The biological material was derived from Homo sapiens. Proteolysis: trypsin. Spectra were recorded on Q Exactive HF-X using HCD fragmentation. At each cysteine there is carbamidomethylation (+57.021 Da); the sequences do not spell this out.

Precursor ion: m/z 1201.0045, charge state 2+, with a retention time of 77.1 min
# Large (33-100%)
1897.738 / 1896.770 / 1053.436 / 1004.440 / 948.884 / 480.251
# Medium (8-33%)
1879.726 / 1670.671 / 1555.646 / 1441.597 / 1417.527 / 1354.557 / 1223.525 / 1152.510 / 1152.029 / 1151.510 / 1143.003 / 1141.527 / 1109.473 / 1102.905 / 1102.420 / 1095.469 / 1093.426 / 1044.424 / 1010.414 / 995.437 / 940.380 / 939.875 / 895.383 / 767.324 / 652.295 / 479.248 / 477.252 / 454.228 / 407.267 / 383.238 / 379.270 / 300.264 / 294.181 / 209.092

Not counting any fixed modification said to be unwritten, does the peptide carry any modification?
Yes, namely phosphorylation on T2 and a heavy SILAC label on R21.

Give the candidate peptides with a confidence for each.
LT[+79.9663]PLPEDNSMNVDQDGDPSDR[+6.0201]
Match confidence: almost certain

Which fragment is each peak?
b3-H3PO4 = 294.181; b4-H3PO4 = 407.267; y4 = 480.251; y6 = 652.295; y7 = 767.324; y8 = 895.383; y17-H2O++ = 939.875; y17-NH3++ = 940.380; y17++ = 948.884; y9 = 1010.414; y20-H3PO4++ = 1095.469; y10 = 1109.473; prec-H3PO4++ = 1152.029; y11 = 1223.525; y12 = 1354.557; y13 = 1441.597; y14 = 1555.646; y15 = 1670.671; y17-NH3 = 1879.726; y17 = 1896.770

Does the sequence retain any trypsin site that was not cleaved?
Zero.

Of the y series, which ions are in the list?
y4, y6, y7, y8, y9, y10, y11, y12, y13, y14, y15 and y17.

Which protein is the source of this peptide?
DNA-dependent protein kinase catalytic subunit (PRKDC, P78527), residues 3197 to 3217.

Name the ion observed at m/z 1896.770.
m/z 1896.770 is y17: the last 17 residues (PEDNSMNVDQDGDPSDR), charge 1+.